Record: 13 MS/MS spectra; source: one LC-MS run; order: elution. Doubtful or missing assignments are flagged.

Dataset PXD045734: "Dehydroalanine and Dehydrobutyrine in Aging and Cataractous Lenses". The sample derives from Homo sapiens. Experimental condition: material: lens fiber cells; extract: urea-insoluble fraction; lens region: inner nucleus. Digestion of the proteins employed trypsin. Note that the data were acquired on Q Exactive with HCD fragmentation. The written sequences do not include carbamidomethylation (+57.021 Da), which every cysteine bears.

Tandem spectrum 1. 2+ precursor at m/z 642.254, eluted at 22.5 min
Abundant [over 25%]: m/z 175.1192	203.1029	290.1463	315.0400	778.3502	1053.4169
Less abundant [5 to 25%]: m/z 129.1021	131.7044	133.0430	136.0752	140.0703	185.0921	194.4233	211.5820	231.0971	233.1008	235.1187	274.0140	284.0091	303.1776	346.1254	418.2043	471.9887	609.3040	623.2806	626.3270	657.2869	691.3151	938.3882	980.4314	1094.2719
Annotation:
y1 +R 175.1192
y2 +D 290.1463
y3 +Q 418.2043
y5 +CL 691.3151
y6 +S 778.3502
y7 +C 938.3882
y8 +D 1053.4169
b2 +TE 231.0971
b3 +D 346.1254
a2 203.1029
immonium C(cam) 133.0430
Candidate peptides:
- TEDCSCLQDR (prob. 99%)
Calculated mass: 1282.4918 Da
Cleavages seen: 7 of 9
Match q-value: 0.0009
Protein match: Gamma-crystallin D (CRYGD, P07320)
Neutral mass: 1282.493 Da

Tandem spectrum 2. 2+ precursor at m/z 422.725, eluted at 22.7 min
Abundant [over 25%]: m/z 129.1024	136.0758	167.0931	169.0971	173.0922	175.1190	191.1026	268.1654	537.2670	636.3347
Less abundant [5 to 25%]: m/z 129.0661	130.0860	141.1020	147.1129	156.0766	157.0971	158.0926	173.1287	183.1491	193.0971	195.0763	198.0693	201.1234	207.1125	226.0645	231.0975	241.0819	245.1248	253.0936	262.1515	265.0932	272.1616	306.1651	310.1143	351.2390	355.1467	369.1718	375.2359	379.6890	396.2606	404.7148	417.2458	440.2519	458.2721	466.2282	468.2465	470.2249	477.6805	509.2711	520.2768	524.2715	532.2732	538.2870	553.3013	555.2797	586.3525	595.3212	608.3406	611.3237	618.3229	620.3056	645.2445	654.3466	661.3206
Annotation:
y2 +TA 191.1026
y6 586.3525
b5 555.2797
b6 +V 654.3466
y2-18 173.0922
y3-18 272.1616
y5-18 440.2519
b2-18 241.0819
b3-18 369.1718
b4-18 466.2282
b5-18 537.2670
b6-18 636.3347
a2 231.0975
int PAV 268.1654
int KPAV 396.2606
Candidate peptides:
- EEKPAVTA (prob. 50%)
- something unlisted (prob. 50%)
Neutral mass: 843.435 Da

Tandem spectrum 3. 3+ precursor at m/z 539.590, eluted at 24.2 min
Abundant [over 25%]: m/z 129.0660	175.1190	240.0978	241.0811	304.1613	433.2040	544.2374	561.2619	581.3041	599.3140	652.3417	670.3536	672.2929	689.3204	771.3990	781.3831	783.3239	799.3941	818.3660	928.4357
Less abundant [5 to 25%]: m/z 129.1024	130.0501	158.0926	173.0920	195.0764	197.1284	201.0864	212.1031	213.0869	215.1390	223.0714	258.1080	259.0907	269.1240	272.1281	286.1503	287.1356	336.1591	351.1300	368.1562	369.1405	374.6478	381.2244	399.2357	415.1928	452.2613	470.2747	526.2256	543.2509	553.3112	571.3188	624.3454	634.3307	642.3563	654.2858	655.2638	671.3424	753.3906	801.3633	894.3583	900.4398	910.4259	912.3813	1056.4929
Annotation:
y1 +R 175.1190
y2 +E 304.1613
y3 +Q(deam) 433.2040
y4 +Q 561.2619
y5 +Q 689.3204
y6 +Q(deam) 818.3660
b3 +EIR 399.2357
b4 +A 470.2747
b5 +E 599.3140
b6 +A 670.3536
b7 +E 799.3941
b8 +Q(deam) 928.4357
b9 +Q 1056.4929
y1-17 158.0926
y2-18 286.1503
y2-17 287.1356
y3-18 415.1928
y4-18 543.2509
y4-17 544.2374
y4-18^2+ 272.1281
y5-17 672.2929
y5-18^2+ 336.1591
b3-18 381.2244
b4-18 452.2613
b5-18 581.3041
b6-18 652.3417
b7-18 781.3831
b8-18 910.4259
a2 215.1390
a5 571.3188
a6 642.3563
a7 771.3990
a8 900.4398
int AE-28 173.0920
int AE 201.0864
int EQ(deam)-18 241.0811
int Q(deam)Q 258.1080
int EQ(deam) 259.0907
Candidate peptides:
- EIRAEAEQ(deam)QQQ(deam)ER (prob. 98%)
Calculated mass: 1615.7438 Da
Cleavages seen: 10 of 12
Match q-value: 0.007
Protein match: Phakinin (BFSP2, Q13515)
Neutral mass: 1615.748 Da

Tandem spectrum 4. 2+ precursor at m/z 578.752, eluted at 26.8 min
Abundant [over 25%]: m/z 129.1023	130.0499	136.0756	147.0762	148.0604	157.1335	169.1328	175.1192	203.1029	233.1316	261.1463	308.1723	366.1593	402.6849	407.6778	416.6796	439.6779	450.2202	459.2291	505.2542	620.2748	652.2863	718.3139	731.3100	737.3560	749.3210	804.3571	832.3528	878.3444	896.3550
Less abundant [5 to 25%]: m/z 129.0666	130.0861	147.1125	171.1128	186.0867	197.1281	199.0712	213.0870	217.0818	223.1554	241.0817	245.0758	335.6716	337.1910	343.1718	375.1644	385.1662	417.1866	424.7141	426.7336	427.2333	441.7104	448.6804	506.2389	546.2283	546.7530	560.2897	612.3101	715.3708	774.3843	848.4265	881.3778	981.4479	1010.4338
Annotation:
y1 +E 148.0604
y2 +I 261.1463
b2 +ED 245.0758
b6 749.3210
b6^2+ 375.1644
b7 +M(ox) 896.3550
b7^2+ 448.6804
y1-18 130.0499
y7-64 848.4265
y8-17 1010.4338
b4-18 546.2283
b6-18 731.3100
b6-18^2+ 366.1593
b7-64 832.3528
b7-18 878.3444
b7-18^2+ 439.6779
a2 217.0818
precursor-64^2+ 546.7530
int YRGQ 505.2542
immonium Y 136.0756
Candidate peptides:
- EDYRGQM(ox)IE (prob. 98%)
Calculated mass: 1155.4866 Da
Cleavages seen: 4 of 8
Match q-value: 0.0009
Protein match: Gamma-crystallin D (CRYGD, P07320)
Neutral mass: 1155.489 Da

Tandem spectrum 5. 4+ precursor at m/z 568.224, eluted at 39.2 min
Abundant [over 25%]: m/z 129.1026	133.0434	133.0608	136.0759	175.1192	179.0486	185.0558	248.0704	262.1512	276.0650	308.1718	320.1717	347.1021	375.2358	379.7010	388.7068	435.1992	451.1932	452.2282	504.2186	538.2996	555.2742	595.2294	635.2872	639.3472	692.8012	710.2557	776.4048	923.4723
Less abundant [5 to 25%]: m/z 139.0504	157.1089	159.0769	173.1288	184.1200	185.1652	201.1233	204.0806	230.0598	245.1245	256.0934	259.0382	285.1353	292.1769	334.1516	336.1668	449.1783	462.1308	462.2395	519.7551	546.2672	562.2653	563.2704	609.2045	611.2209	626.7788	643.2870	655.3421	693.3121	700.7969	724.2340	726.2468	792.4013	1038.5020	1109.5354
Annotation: -
Candidate peptides: no reliable match
Neutral mass: 2268.867 Da

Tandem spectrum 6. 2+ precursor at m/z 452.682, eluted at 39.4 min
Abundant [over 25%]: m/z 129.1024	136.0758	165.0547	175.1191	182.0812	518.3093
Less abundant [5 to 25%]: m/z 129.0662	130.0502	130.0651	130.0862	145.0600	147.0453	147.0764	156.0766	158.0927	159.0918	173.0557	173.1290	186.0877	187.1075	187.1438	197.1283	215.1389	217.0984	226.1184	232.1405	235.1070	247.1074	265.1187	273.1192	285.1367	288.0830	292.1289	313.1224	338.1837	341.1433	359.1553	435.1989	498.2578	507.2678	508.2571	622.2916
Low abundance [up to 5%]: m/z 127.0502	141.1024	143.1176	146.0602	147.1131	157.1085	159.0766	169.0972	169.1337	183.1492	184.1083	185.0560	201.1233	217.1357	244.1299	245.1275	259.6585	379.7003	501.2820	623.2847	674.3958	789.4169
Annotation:
y1 +Y 182.0812
y2 +M 313.1224
b2 +GD 173.0557
a2 145.0600
a3 292.1289
int SGQ 273.1192
immonium Y 136.0758
Candidate peptides:
- GDFSGQMY (prob. 35%)
- something unlisted (prob. 65%)
Neutral mass: 903.349 Da

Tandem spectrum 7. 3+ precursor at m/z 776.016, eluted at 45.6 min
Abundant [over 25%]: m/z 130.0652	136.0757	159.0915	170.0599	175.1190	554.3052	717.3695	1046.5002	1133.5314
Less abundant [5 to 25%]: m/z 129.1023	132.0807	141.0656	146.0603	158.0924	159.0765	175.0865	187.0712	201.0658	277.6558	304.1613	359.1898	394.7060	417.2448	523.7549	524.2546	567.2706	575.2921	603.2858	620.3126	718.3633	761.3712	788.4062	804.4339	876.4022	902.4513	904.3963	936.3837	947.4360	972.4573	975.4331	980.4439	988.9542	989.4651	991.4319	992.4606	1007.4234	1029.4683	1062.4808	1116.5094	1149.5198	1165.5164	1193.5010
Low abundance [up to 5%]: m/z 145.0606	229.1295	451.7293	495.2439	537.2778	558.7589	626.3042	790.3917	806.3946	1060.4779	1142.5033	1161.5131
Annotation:
y1 +R 175.1190
y2 +E 304.1613
y3 +I 417.2448
y4 +H 554.3052
y4^2+ 277.6558
y5 +Y 717.3695
y5^2+ 359.1898
y6 +A 788.4062
y6^2+ 394.7060
y7 +N 902.4513
y7^2+ 451.7293
y8^2+ +S 495.2439
y9 +G 1046.5002
y9^2+ 523.7549
y10 +S 1133.5314
y10^2+ 567.2706
y16^2+ 988.9542
b2 +GE 187.0712
b5 +YPR 603.2858
b7 +WD 904.3963
b8 +A 975.4331
b9 +W(diox) 1193.5010
y1-17 158.0924
y4-17 537.2778
y8-17 972.4573
y9-17 1029.4683
y10-17 1116.5094
y10-17^2+ 558.7589
y16-17^2+ 980.4439
a2 159.0765
a5 575.2921
a7 876.4022
a8 947.4360
int SG 145.0606
int PRWDA 626.3042
immonium Y 136.0757
immonium W 159.0915
y9^2+ 13C 524.2546
Candidate peptides:
- GEYPRWDAW(diox)SGSNAYHIER (prob. 80%)
- GEYPRW(diox)DAWSGSNAYHIER (prob. 10%)
Localization is not certain.
Protein match: Beta-crystallin A3 (CRYBA1, P05813)
Neutral mass: 2325.026 Da

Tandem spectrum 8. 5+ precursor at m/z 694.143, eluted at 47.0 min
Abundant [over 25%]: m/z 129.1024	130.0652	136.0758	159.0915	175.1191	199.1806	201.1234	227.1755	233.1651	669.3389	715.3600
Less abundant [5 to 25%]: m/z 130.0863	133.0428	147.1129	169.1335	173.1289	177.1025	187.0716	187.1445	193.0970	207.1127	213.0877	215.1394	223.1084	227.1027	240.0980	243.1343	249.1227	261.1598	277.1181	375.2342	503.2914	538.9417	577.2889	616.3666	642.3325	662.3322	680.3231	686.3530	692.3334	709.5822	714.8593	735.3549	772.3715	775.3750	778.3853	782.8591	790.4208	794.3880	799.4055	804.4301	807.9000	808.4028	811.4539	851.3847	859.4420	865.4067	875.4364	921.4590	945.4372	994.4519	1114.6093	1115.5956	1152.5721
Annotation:
y1 +K 147.1129
y6 662.3322
y7 +K 790.4208
y10 +PNL 1114.6093
y12^2+ +PC 686.3530
y13^2+ +G 714.8593
y20^3+ 735.3549
b2 +II 227.1755
b5 +IFE 616.3666
b13^2+ 772.3715
y1-18 129.1024
y1-17 130.0863
a2 199.1806
immonium C(cam) 133.0428
y13^2+ 13C 715.3600
Candidate peptides:
- IIIFEQENFQGHSHELN(deam)GPCPNLKETGVEK at M+1 (prob. 80%)
- something unlisted (prob. 20%)
Neutral mass: 3465.679 Da (M+1 peak)

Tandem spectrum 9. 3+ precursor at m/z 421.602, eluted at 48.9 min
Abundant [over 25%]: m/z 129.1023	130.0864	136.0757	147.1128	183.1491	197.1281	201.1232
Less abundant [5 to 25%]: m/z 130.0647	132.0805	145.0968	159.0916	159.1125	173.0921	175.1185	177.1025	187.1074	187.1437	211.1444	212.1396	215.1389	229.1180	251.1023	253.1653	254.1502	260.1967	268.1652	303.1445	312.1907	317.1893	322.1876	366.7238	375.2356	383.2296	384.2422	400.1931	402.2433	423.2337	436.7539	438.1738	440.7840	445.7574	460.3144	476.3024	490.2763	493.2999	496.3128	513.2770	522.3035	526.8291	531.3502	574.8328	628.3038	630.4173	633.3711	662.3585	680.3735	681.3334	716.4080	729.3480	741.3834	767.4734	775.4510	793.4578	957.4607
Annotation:
y1 +K 147.1128
y2 +I 260.1967
y3^2+ +L 187.1437
y4 +S 460.3144
y5 +A 531.3502
y6 +V 630.4173
y7 +H 767.4734
y7^2+ 384.2422
y8^2+ +L 440.7840
y9^2+ +A 476.3024
y10^2+ +T 526.8291
b2 +PL 211.1444
b3 +T 312.1907
b4 +A 383.2296
b5 +L 496.3128
b6 +H 633.3711
b6^2+ 317.1893
b7^2+ +V 366.7238
b8^2+ +A 402.2433
b9^2+ +S 445.7574
y1-18 129.1023
y1-17 130.0864
y7-18^2+ 375.2356
b9-18^2+ 436.7539
b10-18^2+ 493.2999
a2 183.1491
int TA-28 145.0968
int TA 173.0921
int LT-18 197.1281
int SL 201.1232
int LT 215.1389
int ALH 322.1876
int TALH 423.2337
Candidate peptides:
- PLTALHVASLIK (prob. 99%)
Calculated mass: 1261.7758 Da
Cleavages seen: 10 of 11
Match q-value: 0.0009
Protein match: Aldehyde dehydrogenase 1A1 (ALDH1A1, P00352)
Neutral mass: 1261.784 Da

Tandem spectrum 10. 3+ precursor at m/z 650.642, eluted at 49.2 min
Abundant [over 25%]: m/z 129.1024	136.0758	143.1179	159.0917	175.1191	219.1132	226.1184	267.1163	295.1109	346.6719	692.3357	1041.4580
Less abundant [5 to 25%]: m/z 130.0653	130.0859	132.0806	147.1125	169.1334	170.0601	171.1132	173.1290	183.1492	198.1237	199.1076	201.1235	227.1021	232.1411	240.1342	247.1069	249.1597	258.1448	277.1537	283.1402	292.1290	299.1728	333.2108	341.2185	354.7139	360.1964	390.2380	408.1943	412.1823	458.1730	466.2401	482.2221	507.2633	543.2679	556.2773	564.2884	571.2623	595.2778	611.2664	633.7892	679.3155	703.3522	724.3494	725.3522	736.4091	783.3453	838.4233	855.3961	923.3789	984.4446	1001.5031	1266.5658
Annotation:
y1 +R 175.1191
y3 +YQ 466.2401
y4 +E 595.2778
y5 +P 692.3357
y5^2+ 346.6719
y6 +Y 855.3961
y7 +E 984.4446
y8 +G 1041.4580
y10 +PQ 1266.5658
y10^2+ 633.7892
b2 +YM 295.1109
b3 +Y 458.1730
b4 +I 571.2623
a2 267.1163
int PQ-28 198.1237
int PE-28 199.1076
int PQ 226.1184
int PE 227.1021
int YI-28 249.1597
int YI 277.1537
int PQG 283.1402
int YQ 292.1290
int YIL 390.2380
int MYI 408.1943
int PQGE 412.1823
immonium Y 136.0758
Candidate peptides:
- YMYILPQGEYPEYQR (prob. 99%)
Calculated mass: 1948.9029 Da
Cleavages seen: 11 of 14
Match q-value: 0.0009
Protein match: Gamma-crystallin S (CRYGS, P22914)
Neutral mass: 1948.904 Da

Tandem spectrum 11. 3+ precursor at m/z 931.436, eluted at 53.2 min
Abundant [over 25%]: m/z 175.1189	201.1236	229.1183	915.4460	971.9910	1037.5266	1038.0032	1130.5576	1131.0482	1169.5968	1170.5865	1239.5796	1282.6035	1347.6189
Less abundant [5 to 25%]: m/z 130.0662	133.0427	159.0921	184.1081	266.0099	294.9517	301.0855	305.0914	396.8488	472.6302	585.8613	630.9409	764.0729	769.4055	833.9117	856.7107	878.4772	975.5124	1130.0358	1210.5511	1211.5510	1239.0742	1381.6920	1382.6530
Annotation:
y1 +R 175.1189
y7 878.4772
y9 +YQ 1169.5968
y11 +PN(deam) 1381.6920
y12^2+ +R 769.4055
y13^2+ +E 833.9117
y14^2+ +Y 915.4460
y15^2+ +L 971.9910
y16^2+ +M 1037.5266
y17^2+ +W 1130.5576
y18^2+ +C 1210.5511
y19^2+ +G 1239.0742
y20^2+ +S 1282.6035
b2 +VE 229.1183
a2 201.1236
int SGC 305.0914
immonium C(cam) 133.0427
immonium W 159.0921
y19^2+ 13C 1239.5796
Candidate peptides:
- VESGCWMLYERPN(deam)YQGQ(deam)QYLLR (prob. 30%)
- VESGCWMLYERPN(deam)YQGQQ(deam)YLLR (prob. 30%)
- VESGCWMLYERPNYQ(deam)GQ(deam)QYLLR (prob. 15%)
- VESGCWMLYERPNYQ(deam)GQQ(deam)YLLR (prob. 15%)
Localization is not certain.
Protein match: Gamma-crystallin C (CRYGC, P07315)
Neutral mass: 2791.286 Da

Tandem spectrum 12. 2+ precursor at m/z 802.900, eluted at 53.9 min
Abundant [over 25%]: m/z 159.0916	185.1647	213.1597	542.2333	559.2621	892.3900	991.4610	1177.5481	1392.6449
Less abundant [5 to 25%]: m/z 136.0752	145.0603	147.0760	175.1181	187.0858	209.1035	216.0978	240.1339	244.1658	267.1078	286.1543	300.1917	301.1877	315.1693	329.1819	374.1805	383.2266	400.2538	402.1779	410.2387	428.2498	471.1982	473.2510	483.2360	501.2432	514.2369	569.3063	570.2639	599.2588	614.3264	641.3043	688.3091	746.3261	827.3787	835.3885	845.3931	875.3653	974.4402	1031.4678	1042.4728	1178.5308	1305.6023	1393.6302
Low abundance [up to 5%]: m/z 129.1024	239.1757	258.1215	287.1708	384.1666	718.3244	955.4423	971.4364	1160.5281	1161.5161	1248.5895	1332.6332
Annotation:
y1 +Q 147.0760
y5 559.2621
y6 +E 688.3091
y7 +F 835.3885
y8 +G 892.3900
y9 +V 991.4610
y10 +W 1177.5481
y11 +A 1248.5895
y12 +G 1305.6023
y13 +S 1392.6449
b2 +VL 213.1597
b3 +S 300.1917
b5 +GA 428.2498
b6 +W 614.3264
y5-17 542.2333
y8-17 875.3653
y9-17 974.4402
y10-17 1160.5281
b5-18 410.2387
a2 185.1647
a5 400.2538
int SG 145.0603
int HA 209.1035
int SGA 216.0978
int AW 258.1215
int EH 267.1078
int WV 286.1543
int LSGA 329.1819
int SGAW 402.1779
int GFEH 471.1982
immonium W 159.0916
Candidate peptides:
- VLSGAWVGFEHAGFQ (prob. 99%)
Calculated mass: 1603.7783 Da
Cleavages seen: 10 of 14
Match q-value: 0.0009
Protein match: Beta-crystallin A4 (CRYBA4, P53673)
Neutral mass: 1603.785 Da

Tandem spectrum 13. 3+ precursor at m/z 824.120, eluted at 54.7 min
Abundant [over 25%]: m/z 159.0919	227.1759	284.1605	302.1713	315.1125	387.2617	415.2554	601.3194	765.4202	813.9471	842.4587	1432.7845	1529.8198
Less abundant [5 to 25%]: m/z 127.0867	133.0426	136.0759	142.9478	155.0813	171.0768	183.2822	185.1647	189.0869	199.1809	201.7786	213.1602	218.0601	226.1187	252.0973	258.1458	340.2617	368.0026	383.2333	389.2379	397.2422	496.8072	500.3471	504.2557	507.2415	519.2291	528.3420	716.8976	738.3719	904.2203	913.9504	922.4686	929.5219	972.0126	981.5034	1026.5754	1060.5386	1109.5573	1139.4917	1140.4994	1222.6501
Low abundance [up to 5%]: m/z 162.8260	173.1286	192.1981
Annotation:
y3 +LEK 389.2379
y5 +PN(deam) 601.3194
y6 +H 738.3719
y9 +TAA 981.5034
y10 +Q 1109.5573
y11 +I 1222.6501
y13 +PL 1432.7845
y13^2+ 716.8976
y14 +P 1529.8198
y14^2+ 765.4202
y15^2+ +P 813.9471
y16^2+ +G 842.4587
y17^2+ +C 922.4686
y18^2+ +V 972.0126
b2 +ST 189.0869
b3 +L 302.1713
b4 +I 415.2554
b5 +L 528.3420
y2-18 258.1458
y17-17^2+ 913.9504
b2-18 171.0768
b3-18 284.1605
b4-18 397.2422
a4 387.2617
a5 500.3471
int GP-28 127.0867
int GP 155.0813
int LV-28 185.1647
int LI-28 199.1809
int LV 213.1602
int CG 218.0601
int LI 227.1759
int CGP 315.1125
int LIL 340.2617
immonium C(cam) 133.0426
Candidate peptides:
- STLILVCGPPPLIQTAAHPN(deam)LEK (prob. 95%)
Calculated mass: 2469.3301 Da
Cleavages seen: 15 of 22
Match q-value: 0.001
Protein match: NADH-cytochrome b5 reductase 2 (CYB5R2, Q6BCY4)
Neutral mass: 2469.338 Da